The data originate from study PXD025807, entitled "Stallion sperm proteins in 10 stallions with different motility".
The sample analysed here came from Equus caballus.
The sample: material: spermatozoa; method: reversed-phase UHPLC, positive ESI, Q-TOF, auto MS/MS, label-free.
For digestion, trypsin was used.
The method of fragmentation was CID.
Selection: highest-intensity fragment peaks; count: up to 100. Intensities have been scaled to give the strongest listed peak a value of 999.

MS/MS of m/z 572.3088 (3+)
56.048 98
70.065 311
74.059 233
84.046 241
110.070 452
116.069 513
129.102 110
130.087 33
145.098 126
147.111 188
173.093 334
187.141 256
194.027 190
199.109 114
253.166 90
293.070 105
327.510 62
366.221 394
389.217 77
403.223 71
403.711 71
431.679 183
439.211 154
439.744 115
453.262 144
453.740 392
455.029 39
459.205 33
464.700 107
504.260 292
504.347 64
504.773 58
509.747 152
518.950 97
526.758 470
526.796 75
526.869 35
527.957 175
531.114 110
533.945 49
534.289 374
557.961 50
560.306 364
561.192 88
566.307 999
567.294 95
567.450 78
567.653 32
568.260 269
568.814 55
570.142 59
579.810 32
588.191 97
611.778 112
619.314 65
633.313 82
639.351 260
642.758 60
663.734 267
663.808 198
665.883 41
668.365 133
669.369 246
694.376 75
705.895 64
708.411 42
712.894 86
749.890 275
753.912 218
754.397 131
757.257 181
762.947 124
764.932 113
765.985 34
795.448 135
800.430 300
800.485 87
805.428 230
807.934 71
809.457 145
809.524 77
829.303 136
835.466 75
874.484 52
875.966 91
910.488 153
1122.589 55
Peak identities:
| m/z | ion |
|---|---|
| 116.069 | y1 +P |
| 439.211 | y4 +PPE |
| 708.411 | y6 +LR |
| 809.457 | y7 +T |
| 910.488 | y8 +T |
| 173.093 | b2 +TA |
| 668.365 | b6 |
| 805.428 | b7 +H |
| 403.223 | b7++ |
| 453.740 | b8++ +T |
| 504.260 | b9++ +T |
| 800.430 | b14++ |
| 579.810 | y10-H2O++ |
| 74.059 | a1 |
| 145.098 | a2 |
| 566.307 | precursor-H2O+++ |
| 70.065 | imm(P) |
| 110.070 | imm(H) |
Best candidate: TALRPEHTTLRPPEP
Confidence: 99%
Formula: C75H123N23O23 | Theoretical neutral mass: 1713.9162 Da | Intensity explained: 36% | Bonds covered: 7 of 14 | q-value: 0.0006 | Protein: Ammonium transporter Rh type C (RHCG, F6Q0U3) | Protein positions: 442-456 | Observed mass: 1713.905 Da | Stretches of unproven order: T1-A2, L3-E6, L10-R11, P12-E14